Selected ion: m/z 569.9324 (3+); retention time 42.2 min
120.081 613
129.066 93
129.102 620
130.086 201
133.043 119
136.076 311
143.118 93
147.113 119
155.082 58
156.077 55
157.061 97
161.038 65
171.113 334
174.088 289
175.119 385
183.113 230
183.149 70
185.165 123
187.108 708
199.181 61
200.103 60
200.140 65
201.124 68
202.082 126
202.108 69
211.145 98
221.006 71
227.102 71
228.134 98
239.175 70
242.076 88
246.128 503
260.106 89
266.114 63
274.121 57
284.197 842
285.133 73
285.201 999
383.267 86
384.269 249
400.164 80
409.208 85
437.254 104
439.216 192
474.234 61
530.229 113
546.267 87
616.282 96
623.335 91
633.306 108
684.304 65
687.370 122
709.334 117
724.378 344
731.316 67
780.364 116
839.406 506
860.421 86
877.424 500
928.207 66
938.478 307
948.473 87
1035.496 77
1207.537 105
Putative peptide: GAVC[Carbamidomethyl]LDGSAPAYHFDK [99%]
Modifications: carbamidomethylation on C4
Formula: C75H110N20O24S
Error: +1.8 ppm
Intensity explained: 32%
Cleavages seen: 12 of 15
Observed mass: 1706.775 Da
Residues the ladder does not order: G1-A2, C4-L5, F14-D15
Peak identities:
129.10: y1-H2O
120.08: immonium F
877.42: y7
136.08: immonium Y
130.09: y1-NH3
439.22: y7 2+
133.04: immonium C(cam)
147.11: y1
709.33: y5
780.36: y6
1207.54: y11
228.13: b3
616.28: b6
129.07: b2
546.27: y4
948.47: y8
409.21: y3
400.16: internal HFD
1035.50: y9
731.32: internal PAYHFD
200.14: a3

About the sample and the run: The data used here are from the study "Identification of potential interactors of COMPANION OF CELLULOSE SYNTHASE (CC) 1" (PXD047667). The sample material stems from Arabidopsis thaliana. Sample conditions: material: seedlings; time: 10 days growth; medium: liquid half-strength Murashige and Skoog with 1% sucrose; extract: microsomal fraction, anti-GFP immunoprecipitation. The digest was prepared with trypsin. Spectra from Q Exactive HF, fragmentation method HCD.